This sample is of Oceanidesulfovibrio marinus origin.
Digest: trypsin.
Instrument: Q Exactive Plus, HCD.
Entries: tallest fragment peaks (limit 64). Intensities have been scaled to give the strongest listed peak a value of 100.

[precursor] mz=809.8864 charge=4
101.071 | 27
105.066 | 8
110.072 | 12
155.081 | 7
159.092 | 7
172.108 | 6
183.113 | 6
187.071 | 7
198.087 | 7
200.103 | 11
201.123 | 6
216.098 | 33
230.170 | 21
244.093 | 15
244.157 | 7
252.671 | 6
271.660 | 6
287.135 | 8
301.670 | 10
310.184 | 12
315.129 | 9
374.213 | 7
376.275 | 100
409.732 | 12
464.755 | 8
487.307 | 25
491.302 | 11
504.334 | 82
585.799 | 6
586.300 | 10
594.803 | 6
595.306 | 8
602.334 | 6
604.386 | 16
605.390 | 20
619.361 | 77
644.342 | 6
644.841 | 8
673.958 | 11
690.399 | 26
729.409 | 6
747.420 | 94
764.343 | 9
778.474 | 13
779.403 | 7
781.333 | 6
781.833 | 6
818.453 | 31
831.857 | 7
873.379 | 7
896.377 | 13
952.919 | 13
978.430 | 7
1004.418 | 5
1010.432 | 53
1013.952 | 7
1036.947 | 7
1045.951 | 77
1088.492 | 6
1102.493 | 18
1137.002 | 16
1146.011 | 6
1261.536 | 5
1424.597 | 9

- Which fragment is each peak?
  immonium Q = 101.07; immonium H = 110.07; immonium W = 159.09; int(QA-CO) = 172.11; int(LS-H2O) = 183.11; int(DA) = 187.07; int(SQ-H2O) = 198.09; int(QA) = 200.10; int(LS) = 201.12; int(SQ) = 216.10; whole tag = 230.17; int(DQ) = 244.09; y2-NH3++ = 244.16; y2++ = 252.67; int(SQA) = 287.14; y3-NH3++ = 301.67; y3++ = 310.18; int(ADQ) = 315.13; y5++ = 374.21; y1 = 376.28; y6++ = 409.73; y7-H2O++ = 464.76; y2-NH3 = 487.31; y2 = 504.33; y3-NH3 = 602.33; y3 = 619.36; b16+++ = 673.96; y4 = 690.40; y5-H2O = 729.41; y5 = 747.42; b19+++ = 764.34; y13-NH3++ = 779.40; b12++ = 781.33; b12++ iso1 = 781.83; y6 = 818.45; b13++ = 831.86; b7 = 873.38; b14++ = 896.38; b15++ = 952.92; b8 = 1004.42; b16++ = 1010.43; b17-H2O++ = 1036.95; b17++ = 1045.95; b18++ = 1102.49; b19-H2O++ = 1137.00; b19++ = 1146.01; b10 = 1261.54; b11 = 1424.60

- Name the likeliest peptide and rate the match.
  #1 M(+15.99)EPLRDDMWAYHTELDALSQAGADQK(+229.16) [0.90]
#2 MEPLRDDM(+15.99)WAYHTELDALSQAGADQK(+229.16) [0.05]

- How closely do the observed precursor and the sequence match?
  +1.5 ppm, based on a calculated m/z of 809.8852.

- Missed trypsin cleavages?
  The chain stayed uncut after R5, which makes 1.